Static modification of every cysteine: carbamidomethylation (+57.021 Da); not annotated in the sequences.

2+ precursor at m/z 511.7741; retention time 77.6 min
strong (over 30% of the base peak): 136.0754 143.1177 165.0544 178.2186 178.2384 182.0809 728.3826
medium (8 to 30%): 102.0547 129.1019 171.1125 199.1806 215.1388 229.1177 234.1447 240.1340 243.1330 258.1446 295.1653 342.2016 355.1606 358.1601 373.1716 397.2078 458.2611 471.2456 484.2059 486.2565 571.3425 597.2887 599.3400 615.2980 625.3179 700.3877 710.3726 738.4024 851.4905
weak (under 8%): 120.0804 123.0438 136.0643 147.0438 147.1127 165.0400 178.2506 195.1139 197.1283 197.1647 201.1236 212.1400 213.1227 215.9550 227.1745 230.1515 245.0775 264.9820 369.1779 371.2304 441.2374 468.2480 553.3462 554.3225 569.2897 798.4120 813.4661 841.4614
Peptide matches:
- KEDLIEIY, probability 0.99
PTMs: none; Theoretical neutral mass: 1021.5332 Da; Intensity explained: 41%; Bonds covered: 6 of 7; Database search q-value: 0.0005; Neutral mass: 1021.534 Da; Cleavage: one end was not made by the enzyme; Order not fixed by the main ion series: K1-E2
Matched peaks: 102.0547: immonium E, 136.0754: immonium Y, 182.0809: y1+, 230.1515: a2+, 240.1340: b2-H2O+, 258.1446: b2+, 295.1653: y2+, 342.2016: int. DLI, 355.1606: b3-H2O+, 358.1601: int. EDL, 373.1716: b3+, 458.2611: a4+, 468.2480: b4-H2O+, 471.2456: int. EDLI, 486.2565: b4+, 571.3425: a5+, 599.3400: b5+, 700.3877: a6+, 710.3726: b6-H2O+, 728.3826: b6+, 813.4661: a7+, 841.4614: b7+

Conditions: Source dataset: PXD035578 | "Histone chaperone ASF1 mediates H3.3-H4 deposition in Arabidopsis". The origin of the sample is Arabidopsis thaliana. Experimental condition: strain: Col-0; method: IP-MS, 140 min gradient, Orbitrap. The digest was prepared with trypsin. Precursors were fragmented using HCD.